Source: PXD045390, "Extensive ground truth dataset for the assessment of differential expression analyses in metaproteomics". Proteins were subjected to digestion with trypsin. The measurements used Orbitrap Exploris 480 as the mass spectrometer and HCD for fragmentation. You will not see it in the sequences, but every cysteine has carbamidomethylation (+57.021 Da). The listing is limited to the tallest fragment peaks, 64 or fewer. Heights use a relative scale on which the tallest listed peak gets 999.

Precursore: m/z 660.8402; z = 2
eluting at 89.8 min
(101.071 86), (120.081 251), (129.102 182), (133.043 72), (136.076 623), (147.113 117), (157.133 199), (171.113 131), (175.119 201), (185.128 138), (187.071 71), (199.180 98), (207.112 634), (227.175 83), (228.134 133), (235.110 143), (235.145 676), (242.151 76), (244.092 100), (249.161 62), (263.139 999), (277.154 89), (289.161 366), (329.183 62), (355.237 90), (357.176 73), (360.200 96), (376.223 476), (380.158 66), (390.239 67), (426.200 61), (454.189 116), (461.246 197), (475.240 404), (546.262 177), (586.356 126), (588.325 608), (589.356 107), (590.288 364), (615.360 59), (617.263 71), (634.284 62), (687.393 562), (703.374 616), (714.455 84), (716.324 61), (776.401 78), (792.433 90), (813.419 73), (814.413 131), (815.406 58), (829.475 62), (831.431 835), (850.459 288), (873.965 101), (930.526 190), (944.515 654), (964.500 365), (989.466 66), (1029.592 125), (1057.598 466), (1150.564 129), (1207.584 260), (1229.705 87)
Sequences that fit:
1. LGGENYVLWGGR (99%)
Chemical formula: C60H89N17O17
Calculated monoisotopic mass: 1319.6622 Da
Precursor mass error: +2.7 ppm
Backbone bonds with an ion: 10 of 11
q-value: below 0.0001
Explained peaks:
136.076,imm(Y)
171.113,b2
175.119,y1
228.134,b3
244.092,internal GGE
289.161,y3
329.183,a4
357.176,b4
454.189,b5-NH3
475.240,y4
588.325,y5
617.263,b6-NH3
634.284,b6
687.393,y6
716.324,b7-NH3
850.459,y7
964.500,y8
1150.564,y10
1207.584,y11
Likely interfering peptide: VYLLQLETGQR, 2+, precursor 660.37. Ions: b2 263.139, y3 360.200, b3 376.223, y4 461.246, y5 590.288, y6 703.374, y7 831.431, y8 944.515, y9 1057.598